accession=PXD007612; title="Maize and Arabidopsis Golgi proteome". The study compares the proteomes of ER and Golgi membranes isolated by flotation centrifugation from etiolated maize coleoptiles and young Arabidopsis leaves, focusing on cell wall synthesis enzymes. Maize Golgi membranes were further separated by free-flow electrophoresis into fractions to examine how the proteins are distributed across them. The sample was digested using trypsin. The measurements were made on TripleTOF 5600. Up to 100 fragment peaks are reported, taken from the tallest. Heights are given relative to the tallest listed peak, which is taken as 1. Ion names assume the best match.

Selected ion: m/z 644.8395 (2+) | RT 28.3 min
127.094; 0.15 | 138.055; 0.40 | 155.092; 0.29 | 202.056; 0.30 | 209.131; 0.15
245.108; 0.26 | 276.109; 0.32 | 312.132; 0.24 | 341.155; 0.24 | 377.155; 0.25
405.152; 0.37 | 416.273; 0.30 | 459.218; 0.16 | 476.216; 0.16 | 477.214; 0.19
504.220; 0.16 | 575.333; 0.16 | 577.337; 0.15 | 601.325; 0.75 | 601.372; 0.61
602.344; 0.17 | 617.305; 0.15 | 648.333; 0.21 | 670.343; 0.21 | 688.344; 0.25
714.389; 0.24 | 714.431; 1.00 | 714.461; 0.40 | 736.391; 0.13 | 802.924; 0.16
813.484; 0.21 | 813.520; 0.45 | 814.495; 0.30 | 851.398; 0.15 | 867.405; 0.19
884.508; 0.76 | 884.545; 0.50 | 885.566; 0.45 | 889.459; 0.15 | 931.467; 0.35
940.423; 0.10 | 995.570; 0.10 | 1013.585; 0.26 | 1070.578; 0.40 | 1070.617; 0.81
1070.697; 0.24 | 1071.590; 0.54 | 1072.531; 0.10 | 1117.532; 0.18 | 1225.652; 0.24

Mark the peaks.
416.273 y3+; 601.325 y5+; 714.431 y6+; 813.484 y7+; 884.545 y8+; 1013.585 y9+; 1070.578 y10+; 276.109 b3+; 405.152 b4+; 688.344 b7+; 995.570 y9-H2O+; 341.155 b4-CH4SO+; 670.343 b7-H2O+; 377.155 a4+

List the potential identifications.
AM(ox)GEAVLGQQLR (firm)

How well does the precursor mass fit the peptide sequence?
Error +3.0 ppm vs. calculated m/z 644.8375.

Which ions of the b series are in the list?
b3, b4 and b7.

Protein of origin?
Fatty acyl-CoA reductase (B6U0V0, Zea mays), residues 245 to 256; the same sequence is also encoded elsewhere (other genes: 2).

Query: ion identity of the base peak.
m/z 714.431 represents y6+, namely the last 6 residues (LGQQLR), charge 1+.